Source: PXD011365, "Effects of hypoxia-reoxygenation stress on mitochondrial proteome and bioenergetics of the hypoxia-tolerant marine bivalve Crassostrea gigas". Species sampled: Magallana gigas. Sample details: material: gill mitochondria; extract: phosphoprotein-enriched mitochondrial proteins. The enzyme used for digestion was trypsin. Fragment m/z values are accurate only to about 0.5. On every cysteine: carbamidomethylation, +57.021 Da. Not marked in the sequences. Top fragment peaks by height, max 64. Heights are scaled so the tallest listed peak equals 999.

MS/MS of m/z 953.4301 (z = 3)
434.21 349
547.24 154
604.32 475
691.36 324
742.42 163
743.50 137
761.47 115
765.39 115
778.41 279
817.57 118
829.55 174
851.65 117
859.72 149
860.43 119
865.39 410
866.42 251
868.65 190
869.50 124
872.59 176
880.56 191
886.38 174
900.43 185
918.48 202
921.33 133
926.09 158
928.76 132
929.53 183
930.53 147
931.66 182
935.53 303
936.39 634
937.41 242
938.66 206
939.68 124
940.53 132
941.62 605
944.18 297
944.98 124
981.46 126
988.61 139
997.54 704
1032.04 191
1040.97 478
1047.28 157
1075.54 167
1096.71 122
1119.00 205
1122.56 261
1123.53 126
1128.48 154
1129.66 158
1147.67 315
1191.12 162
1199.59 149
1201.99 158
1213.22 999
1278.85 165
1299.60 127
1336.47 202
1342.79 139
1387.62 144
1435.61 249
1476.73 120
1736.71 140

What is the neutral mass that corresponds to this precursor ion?
First m/z − 1.00728, then × 3: 2857.268 Da.

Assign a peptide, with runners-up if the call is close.
1. EGYQGMVDGGDNIVEATWASSSGIMQR | 99%

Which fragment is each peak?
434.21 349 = y3
547.24 154 = y4
604.32 475 = y5
691.36 324 = y6
742.42 163 = ?
743.50 137 = ?
761.47 115 = ?
765.39 115 = b7
778.41 279 = y7
817.57 118 = ?
829.55 174 = ?
851.65 117 = ?
859.72 149 = ?
860.43 119 = ?
865.39 410 = y8
866.42 251 = y8 13C
868.65 190 = ?
869.50 124 = ?
872.59 176 = ?
880.56 191 = ?
886.38 174 = ?
900.43 185 = ?
918.48 202 = y9-H2O
921.33 133 = ?
926.09 158 = ?
928.76 132 = ?
929.53 183 = ?
930.53 147 = ?
931.66 182 = ?
935.53 303 = ?
936.39 634 = y9
937.41 242 = ?
938.66 206 = ?
939.68 124 = ?
940.53 132 = ?
941.62 605 = ?
944.18 297 = ?
944.98 124 = ?
981.46 126 = ?
988.61 139 = b19-H2O^2+
997.54 704 = b19^2+
1032.04 191 = b20-H2O^2+
1040.97 478 = b20^2+
1047.28 157 = ?
1075.54 167 = b21-H2O^2+
1096.71 122 = ?
1119.00 205 = b22-H2O^2+
1122.56 261 = y10
1123.53 126 = y10 13C
1128.48 154 = b22^2+
1129.66 158 = ?
1147.67 315 = b23-H2O^2+
1191.12 162 = y23^2+
1199.59 149 = ?
1201.99 158 = ?
1213.22 999 = b24^2+
1278.85 165 = b25^2+
1299.60 127 = ?
1336.47 202 = b13 or y25^2+
1342.79 139 = b26^2+
1387.62 144 = ?
1435.61 249 = b14
1476.73 120 = ?
1736.71 140 = b17